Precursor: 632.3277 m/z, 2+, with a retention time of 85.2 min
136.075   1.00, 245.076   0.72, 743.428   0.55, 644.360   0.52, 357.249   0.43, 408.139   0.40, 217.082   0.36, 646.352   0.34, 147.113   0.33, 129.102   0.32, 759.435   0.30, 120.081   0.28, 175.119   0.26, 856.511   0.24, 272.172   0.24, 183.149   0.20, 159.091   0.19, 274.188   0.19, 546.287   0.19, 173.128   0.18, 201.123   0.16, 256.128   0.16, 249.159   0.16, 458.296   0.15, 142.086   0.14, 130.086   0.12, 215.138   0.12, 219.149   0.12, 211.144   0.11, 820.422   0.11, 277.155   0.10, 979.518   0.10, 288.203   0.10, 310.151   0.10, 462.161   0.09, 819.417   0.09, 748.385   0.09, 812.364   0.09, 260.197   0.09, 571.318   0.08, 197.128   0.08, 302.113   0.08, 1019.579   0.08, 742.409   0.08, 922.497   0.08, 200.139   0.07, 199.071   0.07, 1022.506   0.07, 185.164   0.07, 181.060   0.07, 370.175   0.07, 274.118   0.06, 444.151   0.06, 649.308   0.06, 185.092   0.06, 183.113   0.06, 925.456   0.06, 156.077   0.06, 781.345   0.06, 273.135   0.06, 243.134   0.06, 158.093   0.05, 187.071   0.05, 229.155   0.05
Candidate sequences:
* DEYLVGETPIK (0.99)
Modified residues: none
Theoretical neutral mass: 1262.6394 Da
Precursor error: +1.1 ppm
Backbone bonds with an ion: 8 of 10
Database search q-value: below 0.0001
Protein's organism: Homo sapiens
Precursor neutral mass: 1262.641 Da
Order not fixed by the main ion series: D1-E2, G6-E7
Assignments: 129.102 is y1-H2O; 130.086 is y1-NH3; 136.075 is imm Y; 147.113 is y1; 183.149 is internal-PI-CO; 187.071 is internal-GE; 211.144 is internal-PI; 217.082 is a2; 245.076 is b2; 249.159 is internal-YL-CO; 260.197 is y2; 277.155 is internal-YL; 357.249 is y3; 408.139 is b3; 458.296 is y4; 644.360 is y6; 743.428 is y7; 856.511 is y8; 1019.579 is y9

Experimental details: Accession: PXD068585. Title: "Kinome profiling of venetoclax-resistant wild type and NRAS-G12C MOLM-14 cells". Species: Homo sapiens. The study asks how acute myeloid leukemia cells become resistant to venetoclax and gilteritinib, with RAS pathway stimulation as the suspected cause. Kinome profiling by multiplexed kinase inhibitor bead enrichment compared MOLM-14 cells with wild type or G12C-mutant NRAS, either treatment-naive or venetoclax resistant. Recorded for this sample: strain: MOLM-14; material: cells; genotype: NRAS G12C; extract: multiplexed kinase inhibitor bead enrichment. Protein cleavage by trypsin. Acquisition: HCD on Q Exactive HF.